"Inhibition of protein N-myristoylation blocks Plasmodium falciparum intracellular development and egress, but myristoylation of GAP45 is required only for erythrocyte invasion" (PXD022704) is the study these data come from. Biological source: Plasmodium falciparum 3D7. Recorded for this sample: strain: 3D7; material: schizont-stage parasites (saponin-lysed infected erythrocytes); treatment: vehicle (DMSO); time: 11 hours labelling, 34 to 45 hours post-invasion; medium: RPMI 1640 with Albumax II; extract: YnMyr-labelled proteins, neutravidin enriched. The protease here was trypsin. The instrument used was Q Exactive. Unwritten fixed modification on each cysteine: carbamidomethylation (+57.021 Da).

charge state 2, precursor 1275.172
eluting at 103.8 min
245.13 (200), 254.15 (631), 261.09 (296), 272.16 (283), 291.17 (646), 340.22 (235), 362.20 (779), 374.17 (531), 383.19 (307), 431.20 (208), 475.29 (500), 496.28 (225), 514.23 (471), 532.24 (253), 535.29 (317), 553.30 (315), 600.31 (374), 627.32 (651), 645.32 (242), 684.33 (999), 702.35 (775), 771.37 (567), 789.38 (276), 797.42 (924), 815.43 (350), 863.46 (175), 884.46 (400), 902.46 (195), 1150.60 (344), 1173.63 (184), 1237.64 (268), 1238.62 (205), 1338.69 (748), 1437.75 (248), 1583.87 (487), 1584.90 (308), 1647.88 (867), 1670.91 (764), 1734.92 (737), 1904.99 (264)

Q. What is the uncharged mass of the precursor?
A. The m/z less the proton mass (1.00728), all multiplied by 2, is 2548.329 Da.

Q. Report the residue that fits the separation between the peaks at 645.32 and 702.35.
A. Gap 57.03: glycine (G), residue mass 57.02.

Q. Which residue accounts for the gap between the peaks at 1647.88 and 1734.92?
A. That is a gap of 87.04, so it matches serine (S) (residue mass 87.03).

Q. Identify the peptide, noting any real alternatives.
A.
#1 GTLMELGISPIVTSGMVM[+15.9949]QLLAGSK (prob. 0.98)

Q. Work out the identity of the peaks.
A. 291.17 y3, 362.20 y4, 475.29 y5, 863.46 y8, 1150.60 y11, 1237.64 y12, 1338.69 y13, 1437.75 y14, 1647.88 y16, 1734.92 y17, 272.16 b3, 532.24 b5, 645.32 b6, 702.35 b7, 815.43 b8, 902.46 b9, 1173.63 y12-CH4SO, 1583.87 y16-CH4SO, 1670.91 y17-CH4SO, 254.15 b3-H2O, 514.23 b5-H2O, 627.32 b6-H2O, 684.33 b7-H2O, 797.42 b8-H2O, 884.46 b9-H2O, 245.13 int LM, 261.09 int ME, 374.17 int LME, 431.20 int MELG

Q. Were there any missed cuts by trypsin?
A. Zero.

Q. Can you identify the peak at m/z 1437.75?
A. Ion: y14. m/z: 1437.75. Corresponds to the last 14 residues (VTSGMVMQLLAGSK), charge 1+.

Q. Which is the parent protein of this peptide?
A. Protein transport protein SEC61 subunit alpha (PF3D7_1346100, Q8IDN6), residues 73 to 97.

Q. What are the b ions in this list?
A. b3, b5, b6, b7, b8 and b9.